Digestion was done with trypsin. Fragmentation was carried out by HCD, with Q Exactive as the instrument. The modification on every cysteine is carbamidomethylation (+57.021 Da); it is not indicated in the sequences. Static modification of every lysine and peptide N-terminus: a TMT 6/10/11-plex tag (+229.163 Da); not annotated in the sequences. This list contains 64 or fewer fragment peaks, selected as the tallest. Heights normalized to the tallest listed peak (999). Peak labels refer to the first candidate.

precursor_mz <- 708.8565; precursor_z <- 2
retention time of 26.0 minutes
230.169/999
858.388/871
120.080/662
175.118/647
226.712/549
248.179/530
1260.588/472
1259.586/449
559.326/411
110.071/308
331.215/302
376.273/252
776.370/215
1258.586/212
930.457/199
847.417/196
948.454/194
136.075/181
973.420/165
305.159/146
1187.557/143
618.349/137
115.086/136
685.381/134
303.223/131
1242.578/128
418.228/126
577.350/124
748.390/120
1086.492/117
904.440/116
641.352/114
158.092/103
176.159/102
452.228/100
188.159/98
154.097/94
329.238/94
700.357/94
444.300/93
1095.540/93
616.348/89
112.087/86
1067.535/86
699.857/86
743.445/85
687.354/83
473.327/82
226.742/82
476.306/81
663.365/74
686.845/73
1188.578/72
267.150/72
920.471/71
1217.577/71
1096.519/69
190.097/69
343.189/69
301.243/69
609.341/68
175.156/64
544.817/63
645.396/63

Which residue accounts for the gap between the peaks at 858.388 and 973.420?
For a gap of 115.032, the match is aspartate (D), with residue mass 115.027.

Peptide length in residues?
The peptide has 10 residues.

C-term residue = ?
Arginine, i.e. R.

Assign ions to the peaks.
tag ion 230.17; y7 858.39; immonium F 120.08; y1 175.12; b3 559.33; b1 331.22; b5 776.37; b7-H2O 930.46; b6 847.42; b7 948.45; y8 973.42; y2-NH3 305.16; a1 303.22; b9 1242.58; a5 748.39; y9 1086.49; y5 641.35; y1-NH3 158.09; y3-NH3 452.23; precursor-NH3^2+ 700.36; b2 444.30; b8 1095.54; b4 616.35; immonium R-NH3 112.09; a8 1067.54; precursor-H2O^2+ 699.86; a7 920.47

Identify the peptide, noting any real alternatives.
1) TIDGCATFFR (99%)